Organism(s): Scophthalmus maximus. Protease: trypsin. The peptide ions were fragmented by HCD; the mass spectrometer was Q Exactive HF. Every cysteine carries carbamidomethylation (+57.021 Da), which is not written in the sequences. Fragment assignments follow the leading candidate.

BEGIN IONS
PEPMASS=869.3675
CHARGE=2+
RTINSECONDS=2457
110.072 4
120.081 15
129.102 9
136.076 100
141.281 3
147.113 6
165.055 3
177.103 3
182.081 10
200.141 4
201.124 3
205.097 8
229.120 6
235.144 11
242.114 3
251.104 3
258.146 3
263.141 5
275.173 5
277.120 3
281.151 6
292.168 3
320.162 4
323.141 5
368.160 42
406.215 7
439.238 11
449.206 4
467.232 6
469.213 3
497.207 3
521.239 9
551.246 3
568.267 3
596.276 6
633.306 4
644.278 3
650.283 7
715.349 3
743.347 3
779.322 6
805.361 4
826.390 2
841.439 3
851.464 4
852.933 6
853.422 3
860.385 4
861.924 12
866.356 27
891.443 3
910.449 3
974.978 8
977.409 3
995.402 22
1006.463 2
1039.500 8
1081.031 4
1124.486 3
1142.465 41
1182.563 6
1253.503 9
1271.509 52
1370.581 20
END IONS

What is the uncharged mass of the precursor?
The calculation (m/z − 1.00728) × 2 returns 1736.720 Da.

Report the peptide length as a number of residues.
14 residues long.

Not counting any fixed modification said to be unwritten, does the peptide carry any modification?
None to report.

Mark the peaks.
{"147.113": "y1 +K", "275.173": "y2 +Q", "406.215": "y3 +M", "521.239": "y4 +D", "650.283": "y5 +E", "779.322": "y6 +E", "866.356": "y7 +S", "995.402": "y8 +E", "1142.465": "y9 +F", "1271.509": "y10 +E", "1370.581": "y11 +V", "205.097": "b2 +FG", "368.160": "b3 +Y", "467.232": "b4 +V", "596.276": "b5 +E", "743.347": "b6 +F", "129.102": "y1-H2O", "258.146": "y2-NH3", "1253.503": "y10-H2O", "177.103": "a2", "439.238": "a4", "715.349": "a6", "201.124": "internal-VE-CO", "229.120": "internal-VE", "235.144": "internal-YV-CO", "263.141": "internal-YV", "277.120": "internal-EF", "320.162": "internal-GYV", "449.206": "internal-GYVE", "120.081": "imm(F)", "136.076": "imm(Y)"}

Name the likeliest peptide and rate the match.
#1 FGYVEFESEEDMQK - 99%

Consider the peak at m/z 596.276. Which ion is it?
You are looking at b5 at m/z 596.276, which corresponds to the first 5 residues (FGYVE), charge 1+.